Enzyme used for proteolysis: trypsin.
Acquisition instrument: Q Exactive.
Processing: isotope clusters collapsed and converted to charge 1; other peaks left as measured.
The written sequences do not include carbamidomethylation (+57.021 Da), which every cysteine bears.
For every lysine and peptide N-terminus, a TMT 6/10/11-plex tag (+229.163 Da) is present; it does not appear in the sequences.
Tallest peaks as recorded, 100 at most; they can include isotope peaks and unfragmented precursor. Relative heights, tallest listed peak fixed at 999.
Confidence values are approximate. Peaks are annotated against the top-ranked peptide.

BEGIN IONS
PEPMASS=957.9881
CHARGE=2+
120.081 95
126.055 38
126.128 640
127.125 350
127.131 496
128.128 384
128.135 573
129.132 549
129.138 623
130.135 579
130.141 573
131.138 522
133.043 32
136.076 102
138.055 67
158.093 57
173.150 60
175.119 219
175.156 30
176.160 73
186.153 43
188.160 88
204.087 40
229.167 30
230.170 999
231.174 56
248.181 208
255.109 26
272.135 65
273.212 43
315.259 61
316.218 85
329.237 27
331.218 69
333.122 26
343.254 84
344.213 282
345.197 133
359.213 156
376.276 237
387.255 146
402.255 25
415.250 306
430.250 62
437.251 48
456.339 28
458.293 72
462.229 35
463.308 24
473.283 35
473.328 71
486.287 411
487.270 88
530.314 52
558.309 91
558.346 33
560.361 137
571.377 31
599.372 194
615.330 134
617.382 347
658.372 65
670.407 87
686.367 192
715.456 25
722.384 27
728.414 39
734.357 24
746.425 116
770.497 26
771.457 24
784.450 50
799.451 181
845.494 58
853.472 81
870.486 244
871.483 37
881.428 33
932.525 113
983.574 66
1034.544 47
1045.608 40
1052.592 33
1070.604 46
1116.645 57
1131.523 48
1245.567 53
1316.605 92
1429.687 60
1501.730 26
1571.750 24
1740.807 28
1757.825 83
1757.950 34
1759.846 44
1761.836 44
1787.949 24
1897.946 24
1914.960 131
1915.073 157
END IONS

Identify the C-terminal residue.
Arginine, R.

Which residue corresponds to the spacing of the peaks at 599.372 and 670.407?
A residue mass of 71.037, that of alanine (A), matches the observed gap of 71.035.

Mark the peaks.
y1 +R	175.119
y4 +AIN	473.283
y6 +TC	734.357
y7 +F	881.428
y9 +SY	1131.523
y10 +N	1245.567
y11 +A	1316.605
y12 +I	1429.687
y14 +AA	1571.750
b1 +N	344.213
b2 +A	415.250
b3 +A	486.287
b4 +I	599.372
b5 +A	670.407
b6 +N	784.450
b8 +SY	1034.544
y1-17	158.093
y2-17	272.135
b7-18	853.472
a1	316.218
a2	387.255
a3	458.293
a4	571.377
p	1914.960
internal TCA	333.122
immonium F	120.081
immonium C(cam)	133.043
immonium Y	136.076
whole tag	230.170
reporter	126.128
reporter	127.125
reporter	127.131
reporter	128.128
reporter	128.135
reporter	129.132
reporter	129.138
reporter	130.135
reporter	130.141
reporter	131.138
whole tag iso1	231.174

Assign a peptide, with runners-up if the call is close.
1. NAAIANSYFTCAINR: firm, 99%

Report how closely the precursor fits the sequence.
Compared with the calculated m/z (957.9883), the error amounts to -0.2 ppm.

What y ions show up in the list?
y1, y4, y6, y7, y9, y10, y11, y12 and y14.

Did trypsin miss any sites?
Zero.

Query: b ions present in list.
b1, b2, b3, b4, b5, b6 and b8.